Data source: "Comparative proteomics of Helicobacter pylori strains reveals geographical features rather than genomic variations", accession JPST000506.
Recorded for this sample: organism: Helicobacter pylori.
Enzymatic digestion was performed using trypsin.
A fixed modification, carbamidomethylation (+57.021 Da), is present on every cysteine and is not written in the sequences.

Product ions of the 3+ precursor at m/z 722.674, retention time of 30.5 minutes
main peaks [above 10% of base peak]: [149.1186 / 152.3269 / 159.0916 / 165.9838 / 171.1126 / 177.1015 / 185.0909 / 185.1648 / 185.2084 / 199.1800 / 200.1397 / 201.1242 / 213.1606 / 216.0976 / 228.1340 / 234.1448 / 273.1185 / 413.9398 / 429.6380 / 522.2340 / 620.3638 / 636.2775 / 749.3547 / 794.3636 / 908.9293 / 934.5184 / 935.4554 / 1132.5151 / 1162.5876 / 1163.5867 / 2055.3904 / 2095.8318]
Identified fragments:
522.2340,y5
636.2775,y6
749.3547,y7
935.4554,y8
1162.5876,y11
213.1606,b2
1132.5151,b11
200.1397,y2-H2O
201.1242,y2-NH3
185.1648,a2
171.1126,AV internal
228.1340,LN internal
159.0916,immonium W
Candidate sequences:
* VLATDMCNVGAVWLNGSCAK | 90%
Formula: C91H148N26O29S3
Bond coverage: 7 of 19
Protein: RQC P-site tRNA stabilizing factor (rqcP, O25966)
Protein positions: 17-36
Residues whose order the peaks leave open: V1-L2, A3-V9, G10-A11, G16-K20